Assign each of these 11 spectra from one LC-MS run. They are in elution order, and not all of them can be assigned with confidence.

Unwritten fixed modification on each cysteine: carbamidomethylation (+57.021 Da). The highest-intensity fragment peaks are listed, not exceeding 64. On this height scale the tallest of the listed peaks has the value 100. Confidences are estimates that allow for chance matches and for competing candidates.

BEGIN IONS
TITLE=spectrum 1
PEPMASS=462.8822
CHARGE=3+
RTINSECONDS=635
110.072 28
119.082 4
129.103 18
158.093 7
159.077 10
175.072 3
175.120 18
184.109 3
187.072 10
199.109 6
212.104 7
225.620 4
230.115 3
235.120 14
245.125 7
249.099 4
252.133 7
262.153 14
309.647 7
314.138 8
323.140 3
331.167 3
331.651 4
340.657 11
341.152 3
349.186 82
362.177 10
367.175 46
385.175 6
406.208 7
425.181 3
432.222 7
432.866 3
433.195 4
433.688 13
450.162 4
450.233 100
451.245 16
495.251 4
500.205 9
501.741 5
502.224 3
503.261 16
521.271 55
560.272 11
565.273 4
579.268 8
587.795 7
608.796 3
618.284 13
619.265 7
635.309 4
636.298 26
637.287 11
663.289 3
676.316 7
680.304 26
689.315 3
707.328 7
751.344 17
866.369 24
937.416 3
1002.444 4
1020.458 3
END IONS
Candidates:
1) TQHPTDAN(deam)ATSSR (prob. 99%)
Modifications: deamidation on N8 | Formula: C54H87N19O24
Identified fragments: y1 = 175.120, y2 = 262.153, y3 = 349.186, y4 = 450.233, y4^2+ = 225.620, y5 = 521.271, y6 = 636.298, y7 = 707.328, y10 = 1020.458, y11^2+ = 579.268, b2 = 230.115, b3 = 367.175, b5 = 565.273, b6 = 680.304, b6^2+ = 340.657, b7 = 751.344, b8 = 866.369, b8^2+ = 433.688, b9 = 937.416, y1-17 = 158.093, y2-17 = 245.125, y4-18 = 432.222, y5-18 = 503.261, y5-18^2+ = 252.133, y6-18 = 618.284, y6-17 = 619.265, y6-18^2+ = 309.647, y7-18 = 689.315, y10-18 = 1002.444, y10-17^2+ = 502.224, b2-18 = 212.104, b6-17 = 663.289, b6-18^2+ = 331.651, b8-17^2+ = 425.181, internal-DA-28 = 159.077, internal-SS = 175.072, internal-DA = 187.072, internal-PT = 199.109, internal-HP = 235.120, internal-PTD = 314.138, internal-PTDA = 385.175, internal-PTDAN(deam) = 500.205, imm(H) = 110.072

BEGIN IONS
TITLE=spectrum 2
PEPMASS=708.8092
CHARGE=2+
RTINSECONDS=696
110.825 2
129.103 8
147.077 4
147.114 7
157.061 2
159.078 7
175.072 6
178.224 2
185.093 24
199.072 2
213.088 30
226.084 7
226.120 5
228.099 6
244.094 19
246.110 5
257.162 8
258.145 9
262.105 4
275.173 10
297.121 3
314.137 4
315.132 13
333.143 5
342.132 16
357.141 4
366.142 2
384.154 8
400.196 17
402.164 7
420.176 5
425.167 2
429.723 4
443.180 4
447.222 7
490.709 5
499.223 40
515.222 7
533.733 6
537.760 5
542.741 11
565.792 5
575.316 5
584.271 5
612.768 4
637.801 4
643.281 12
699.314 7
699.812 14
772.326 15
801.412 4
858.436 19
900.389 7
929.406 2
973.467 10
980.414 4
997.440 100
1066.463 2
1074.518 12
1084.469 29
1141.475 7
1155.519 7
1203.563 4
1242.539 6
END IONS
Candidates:
1) SSSASPQEQDQD(-h2o)R (prob. 80%)
2) SSSASPQEQD(-h2o)QDR (prob. 5%)
The site of the modification is ambiguous.
Identified fragments for the first candidate: y3 = 400.196, y4 = 515.222, y5 = 643.281, y6 = 772.326, y7 = 900.389, y8 = 997.440, y8^2+ = 499.223, y9 = 1084.469, y9^2+ = 542.741, y10 = 1155.519, y11 = 1242.539, b2 = 175.072, b3 = 262.105, b4 = 333.143, b5 = 420.176, y8-17 = 980.414, y8-17^2+ = 490.709, y9-18 = 1066.463, y9-18^2+ = 533.733, y11-18^2+ = 612.768, b2-18 = 157.061, b3-18 = 244.094, b4-18 = 315.132, b5-18 = 402.164, a2 = 147.077, parent-18^2+ = 699.812, internal-SA = 159.078, internal-SP = 185.093, internal-QD(-h2o) = 226.084, internal-PQ = 226.120, internal-SSA-18 = 228.099, internal-SSA = 246.110

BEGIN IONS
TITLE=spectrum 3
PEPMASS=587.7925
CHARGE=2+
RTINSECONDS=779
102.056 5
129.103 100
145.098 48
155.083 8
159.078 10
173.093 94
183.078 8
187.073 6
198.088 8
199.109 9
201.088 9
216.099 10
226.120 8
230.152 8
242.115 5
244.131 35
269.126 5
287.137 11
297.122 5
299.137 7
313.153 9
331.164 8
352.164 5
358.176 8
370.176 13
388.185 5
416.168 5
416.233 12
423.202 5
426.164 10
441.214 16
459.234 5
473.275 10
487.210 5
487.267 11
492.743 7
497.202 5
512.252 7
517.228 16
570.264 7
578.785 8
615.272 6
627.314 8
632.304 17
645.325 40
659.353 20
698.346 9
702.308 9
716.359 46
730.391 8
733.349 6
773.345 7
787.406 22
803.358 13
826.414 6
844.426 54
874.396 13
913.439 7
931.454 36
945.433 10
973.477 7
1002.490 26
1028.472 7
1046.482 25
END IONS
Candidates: unassigned

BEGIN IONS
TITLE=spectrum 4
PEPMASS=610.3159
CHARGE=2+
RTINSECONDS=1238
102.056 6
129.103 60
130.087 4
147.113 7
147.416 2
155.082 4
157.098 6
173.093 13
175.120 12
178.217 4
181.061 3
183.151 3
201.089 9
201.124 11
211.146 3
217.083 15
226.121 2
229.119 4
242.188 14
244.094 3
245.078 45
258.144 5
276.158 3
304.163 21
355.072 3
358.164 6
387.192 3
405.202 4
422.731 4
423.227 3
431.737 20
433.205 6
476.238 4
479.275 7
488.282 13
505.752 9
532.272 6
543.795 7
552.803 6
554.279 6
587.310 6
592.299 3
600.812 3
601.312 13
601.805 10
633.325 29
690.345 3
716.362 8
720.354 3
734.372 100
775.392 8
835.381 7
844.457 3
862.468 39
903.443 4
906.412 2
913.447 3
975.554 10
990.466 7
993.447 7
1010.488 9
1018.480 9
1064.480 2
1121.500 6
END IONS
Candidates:
1) DELKTTVEER (prob. 99%)
Modifications: none | Formula: C50H86N14O21 | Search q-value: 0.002
Identified fragments: y1 = 175.120, y2 = 304.163, y3 = 433.205, y4 = 532.272, y5 = 633.325, y6 = 734.372, y7 = 862.468, y7^2+ = 431.737, y8 = 975.554, y8^2+ = 488.282, y9^2+ = 552.803, b2 = 245.078, b3 = 358.164, b5 = 587.310, y6-18 = 716.362, y7-18 = 844.457, y7-18^2+ = 422.731, y7-17^2+ = 423.227, y8-18^2+ = 479.275, y9-18^2+ = 543.795, a2 = 217.083, parent-18^2+ = 601.312, parent-17^2+ = 601.805, internal-TV = 201.124, internal-VE = 229.119, internal-LK = 242.188, imm(E) = 102.056

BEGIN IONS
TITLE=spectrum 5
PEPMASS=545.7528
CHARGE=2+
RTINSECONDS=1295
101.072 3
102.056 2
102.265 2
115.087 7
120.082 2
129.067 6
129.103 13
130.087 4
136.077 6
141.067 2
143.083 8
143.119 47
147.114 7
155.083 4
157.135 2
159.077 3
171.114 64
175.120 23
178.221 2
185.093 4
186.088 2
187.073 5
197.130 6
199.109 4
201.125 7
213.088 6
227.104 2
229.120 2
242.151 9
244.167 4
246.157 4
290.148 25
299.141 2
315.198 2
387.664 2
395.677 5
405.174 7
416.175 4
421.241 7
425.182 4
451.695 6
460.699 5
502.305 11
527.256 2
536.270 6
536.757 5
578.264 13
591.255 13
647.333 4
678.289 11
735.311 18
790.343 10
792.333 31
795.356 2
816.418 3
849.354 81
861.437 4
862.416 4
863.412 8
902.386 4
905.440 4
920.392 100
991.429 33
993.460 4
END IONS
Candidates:
1) VAAGGGSWDDR (prob. 99%)
Modifications: none | Formula: C45H67N15O17 | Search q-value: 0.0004
Identified fragments: y1 = 175.120, y2 = 290.148, y3 = 405.174, y4 = 591.255, y5 = 678.289, y6 = 735.311, y7 = 792.333, y8 = 849.354, y8^2+ = 425.182, y9 = 920.392, y9^2+ = 460.699, y10 = 991.429, b2 = 171.114, b3 = 242.151, y7-18^2+ = 387.664, y8-18^2+ = 416.175, y9-18 = 902.386, y9-18^2+ = 451.695, a2 = 143.119, internal-AG-28 = 101.072, internal-AA-28 = 115.087, internal-AG = 129.067, internal-AA = 143.083, internal-AGG = 186.088

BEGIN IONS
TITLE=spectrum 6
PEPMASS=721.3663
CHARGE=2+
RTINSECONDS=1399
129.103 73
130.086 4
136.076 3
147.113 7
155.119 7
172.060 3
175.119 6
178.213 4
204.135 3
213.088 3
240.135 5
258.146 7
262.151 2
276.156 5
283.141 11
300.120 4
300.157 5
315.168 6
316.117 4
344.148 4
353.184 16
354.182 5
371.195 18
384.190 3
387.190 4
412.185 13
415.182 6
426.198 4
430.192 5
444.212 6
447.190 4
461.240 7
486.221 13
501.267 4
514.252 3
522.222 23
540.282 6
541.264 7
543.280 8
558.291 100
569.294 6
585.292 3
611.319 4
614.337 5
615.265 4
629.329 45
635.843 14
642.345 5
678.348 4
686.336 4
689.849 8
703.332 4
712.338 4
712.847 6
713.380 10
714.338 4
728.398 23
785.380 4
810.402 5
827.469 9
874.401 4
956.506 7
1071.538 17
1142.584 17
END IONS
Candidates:
1) (ac)-EKADEVVAPGQEK (prob. 90%)
Modifications: acetylation on the N-terminus | Formula: C61H100N16O24 | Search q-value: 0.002
Identified fragments: y1 = 147.113, y2 = 276.156, y4 = 461.240, y5 = 558.291, y6 = 629.329, y6^2+ = 315.168, y7 = 728.398, y8 = 827.469, y9 = 956.506, y10 = 1071.538, y11 = 1142.584, y12^2+ = 635.843, b1 = 172.060, b2 = 300.157, b3 = 371.195, b4 = 486.221, b5 = 615.265, b6 = 714.338, y1-18 = 129.103, y1-17 = 130.086, y2-18 = 258.146, y3-17 = 387.190, y4-17 = 444.212, y5-18 = 540.282, y5-17 = 541.264, y6-18 = 611.319, b3-18 = 353.184, a6 = 686.336, parent-17^2+ = 712.847, internal-PGQ = 283.141, internal-ADE = 316.117, internal-DEV = 344.148, internal-APGQ = 354.182, internal-PGQE = 412.185, internal-ADEV = 415.182

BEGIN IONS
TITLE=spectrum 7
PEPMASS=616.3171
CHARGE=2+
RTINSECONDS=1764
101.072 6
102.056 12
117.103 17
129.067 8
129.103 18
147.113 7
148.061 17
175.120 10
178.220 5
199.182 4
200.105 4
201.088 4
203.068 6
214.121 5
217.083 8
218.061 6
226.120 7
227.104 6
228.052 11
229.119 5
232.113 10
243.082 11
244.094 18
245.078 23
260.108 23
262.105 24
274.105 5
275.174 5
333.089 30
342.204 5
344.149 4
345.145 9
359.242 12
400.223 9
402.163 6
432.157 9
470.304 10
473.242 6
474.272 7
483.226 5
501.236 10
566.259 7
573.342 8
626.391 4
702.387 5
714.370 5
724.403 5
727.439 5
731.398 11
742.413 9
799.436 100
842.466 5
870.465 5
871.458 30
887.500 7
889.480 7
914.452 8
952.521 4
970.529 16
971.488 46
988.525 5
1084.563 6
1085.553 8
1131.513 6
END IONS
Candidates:
1) AGDTGVKLEVNE (prob. 99%)
Modifications: none | Formula: C51H86N14O21 | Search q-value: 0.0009
Identified fragments: y1 = 148.061, y2 = 262.105, y6 = 731.398, y8 = 887.500, y9 = 988.525, b2 = 129.067, b3 = 244.094, b4 = 345.145, b5 = 402.163, b6 = 501.236, b8 = 742.413, b9 = 871.458, b10 = 970.529, b11 = 1084.563, y2-17 = 245.078, y3-17 = 344.149, y6-17 = 714.370, y8-17 = 870.465, y10-18 = 1085.553, b6-18 = 483.226, b8-18 = 724.403, b10-18 = 952.521, a2 = 101.072, a6 = 473.242, internal-GDT = 274.105, internal-LEV = 342.204, internal-VKLE = 470.304, imm(E) = 102.056

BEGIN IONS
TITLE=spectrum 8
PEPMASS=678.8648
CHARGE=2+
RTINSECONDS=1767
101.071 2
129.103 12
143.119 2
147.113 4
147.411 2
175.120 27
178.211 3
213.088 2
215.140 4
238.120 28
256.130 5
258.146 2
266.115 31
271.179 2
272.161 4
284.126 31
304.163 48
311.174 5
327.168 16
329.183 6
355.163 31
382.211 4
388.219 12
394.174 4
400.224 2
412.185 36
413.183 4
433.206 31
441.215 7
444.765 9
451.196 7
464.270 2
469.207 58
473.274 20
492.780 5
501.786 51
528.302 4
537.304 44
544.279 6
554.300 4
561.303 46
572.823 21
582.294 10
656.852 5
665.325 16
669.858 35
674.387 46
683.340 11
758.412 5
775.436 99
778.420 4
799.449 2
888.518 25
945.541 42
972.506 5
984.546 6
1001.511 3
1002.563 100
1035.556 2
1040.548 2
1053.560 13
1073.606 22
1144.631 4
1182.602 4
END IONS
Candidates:
1) ET(-h2o)AAGGLTLKEER (prob. 45%)
2) E(-h2o)TAAGGLTLKEER (prob. 45%)
The site of the modification is ambiguous.
Identified fragments for the first candidate: y1 = 175.120, y2 = 304.163, y3 = 433.206, y4 = 561.303, y5 = 674.387, y6 = 775.436, y6^2+ = 388.219, y7 = 888.518, y7^2+ = 444.765, y8 = 945.541, y8^2+ = 473.274, y9 = 1002.563, y9^2+ = 501.786, y10 = 1073.606, y10^2+ = 537.304, y11 = 1144.631, y11^2+ = 572.823, b2 = 213.088, b3 = 284.126, b4 = 355.163, b5 = 412.185, b6 = 469.207, b7 = 582.294, b8 = 683.340, b11 = 1053.560, b12 = 1182.602, y4-17 = 544.279, y6-17 = 758.412, y8-18^2+ = 464.270, y9-18 = 984.546, y9-18^2+ = 492.780, y10-18^2+ = 528.302, b3-18 = 266.115, b5-18 = 394.174, b6-18 = 451.196, b8-18 = 665.325, b9-18 = 778.420, b11-18 = 1035.556, a3 = 256.130, a4 = 327.168, a6 = 441.215, a7 = 554.300, parent-18^2+ = 669.858, internal-LT = 215.140, internal-KE = 258.146, internal-GLT = 272.161, internal-GGLT = 329.183, b5 isotope = 413.183

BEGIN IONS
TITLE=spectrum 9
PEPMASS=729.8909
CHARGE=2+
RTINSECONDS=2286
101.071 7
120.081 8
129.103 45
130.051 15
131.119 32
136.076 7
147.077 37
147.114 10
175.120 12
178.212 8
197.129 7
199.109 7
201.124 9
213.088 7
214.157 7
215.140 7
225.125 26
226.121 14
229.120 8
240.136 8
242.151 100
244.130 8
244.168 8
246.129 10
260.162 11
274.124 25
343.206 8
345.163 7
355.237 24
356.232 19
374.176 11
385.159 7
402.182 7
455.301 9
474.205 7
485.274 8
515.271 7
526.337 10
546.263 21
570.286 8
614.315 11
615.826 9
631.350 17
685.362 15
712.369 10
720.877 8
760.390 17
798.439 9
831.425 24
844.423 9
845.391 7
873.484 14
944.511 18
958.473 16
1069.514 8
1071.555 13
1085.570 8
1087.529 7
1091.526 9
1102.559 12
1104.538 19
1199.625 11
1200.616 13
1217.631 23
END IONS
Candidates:
1) LQLCLAEKENLQ (prob. 99%)
Modifications: only the fixed ones | Formula: C62H107N17O21S | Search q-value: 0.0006
Identified fragments: y1 = 147.077, y2 = 260.162, y5 = 631.350, y6 = 760.390, y7 = 831.425, y8 = 944.511, y9 = 1104.538, y10 = 1217.631, b2 = 242.151, b3 = 355.237, b4 = 515.271, b9 = 1085.570, b10 = 1199.625, y1-17 = 130.051, y5-17 = 614.315, y9-17 = 1087.529, y10-17 = 1200.616, b2-17 = 225.125, a2 = 214.157, parent-18^2+ = 720.877, internal-LC-28 = 246.129, internal-LC = 274.124, internal-CLA = 345.163, internal-QLC = 402.182, internal-CLAE = 474.205, internal-KENL = 485.274, imm(Q) = 101.071

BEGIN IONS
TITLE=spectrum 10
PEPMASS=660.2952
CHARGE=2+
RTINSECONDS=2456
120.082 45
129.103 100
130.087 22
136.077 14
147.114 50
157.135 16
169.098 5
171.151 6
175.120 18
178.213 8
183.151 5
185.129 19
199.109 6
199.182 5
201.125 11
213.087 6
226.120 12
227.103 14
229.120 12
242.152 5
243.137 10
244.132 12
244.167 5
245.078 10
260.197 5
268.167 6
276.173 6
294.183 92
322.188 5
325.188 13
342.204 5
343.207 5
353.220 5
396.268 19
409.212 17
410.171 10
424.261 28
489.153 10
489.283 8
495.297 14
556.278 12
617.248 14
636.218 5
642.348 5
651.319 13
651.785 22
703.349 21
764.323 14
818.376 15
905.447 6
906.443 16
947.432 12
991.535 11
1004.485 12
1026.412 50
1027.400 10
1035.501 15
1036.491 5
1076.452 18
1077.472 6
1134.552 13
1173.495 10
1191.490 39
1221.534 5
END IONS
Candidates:
1) KDEEDFFDFK (prob. 99%)
Modifications: none | Formula: C61H82N12O21 | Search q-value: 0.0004
Identified fragments: y1 = 147.114, y2 = 294.183, y3 = 409.212, y4 = 556.278, y5 = 703.349, y6 = 818.376, y7 = 947.432, y8 = 1076.452, y9 = 1191.490, b2 = 244.132, b5 = 617.248, b6 = 764.323, b8 = 1026.412, b9 = 1173.495, y1-18 = 129.103, y1-17 = 130.087, y2-18 = 276.173, b2-18 = 226.120, b2-17 = 227.103, parent-17^2+ = 651.785, internal-DE = 245.078, internal-DFF = 410.171, internal-DEED = 489.153, imm(F) = 120.082, b8 isotope = 1027.400, y8 isotope = 1077.472

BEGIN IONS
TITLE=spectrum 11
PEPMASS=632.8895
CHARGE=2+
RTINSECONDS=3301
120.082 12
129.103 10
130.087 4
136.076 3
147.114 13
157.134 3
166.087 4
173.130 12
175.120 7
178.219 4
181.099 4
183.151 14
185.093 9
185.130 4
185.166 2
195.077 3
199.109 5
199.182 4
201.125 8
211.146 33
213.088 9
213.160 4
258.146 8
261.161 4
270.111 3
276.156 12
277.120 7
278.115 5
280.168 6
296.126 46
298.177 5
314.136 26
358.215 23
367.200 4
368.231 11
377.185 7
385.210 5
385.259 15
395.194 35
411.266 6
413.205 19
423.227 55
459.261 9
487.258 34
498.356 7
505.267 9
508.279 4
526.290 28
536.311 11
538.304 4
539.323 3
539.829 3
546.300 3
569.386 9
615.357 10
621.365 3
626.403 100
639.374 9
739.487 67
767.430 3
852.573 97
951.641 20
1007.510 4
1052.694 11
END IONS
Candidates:
1) DPTVLLGALPLR (prob. 99%)
Modifications: none | Formula: C58H101N15O16 | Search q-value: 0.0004
Identified fragments: y1 = 175.120, y3 = 385.259, y5 = 569.386, y6 = 626.403, y7 = 739.487, y8 = 852.573, y9 = 951.641, y10 = 1052.694, b2 = 213.088, b3 = 314.136, b4 = 413.205, b5 = 526.290, b6 = 639.374, b8 = 767.430, y3-17 = 368.231, b2-18 = 195.077, b3-18 = 296.126, b4-18 = 395.194, b5-18 = 508.279, b6-18 = 621.365, a2 = 185.093, a4 = 385.210, internal-AL-28 = 157.134, internal-TV-28 = 173.130, internal-PT-18 = 181.099, internal-LP-28 = 183.151, internal-AL = 185.130, internal-VL-28 = 185.166, internal-PT = 199.109, internal-TV = 201.125, internal-LP = 211.146, internal-VL = 213.160, internal-PTV-18 = 280.168, internal-PTV = 298.177, internal-PTVL = 411.266

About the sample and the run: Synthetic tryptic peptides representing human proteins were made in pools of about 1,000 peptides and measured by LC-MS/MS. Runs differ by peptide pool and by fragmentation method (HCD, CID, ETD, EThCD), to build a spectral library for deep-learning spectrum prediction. The sample: run type: standard; material: synthetic tryptic peptide pool. The mass spectrometer used was Orbitrap Fusion ETD, with HCD as the fragmentation method. Material: synthetic peptides.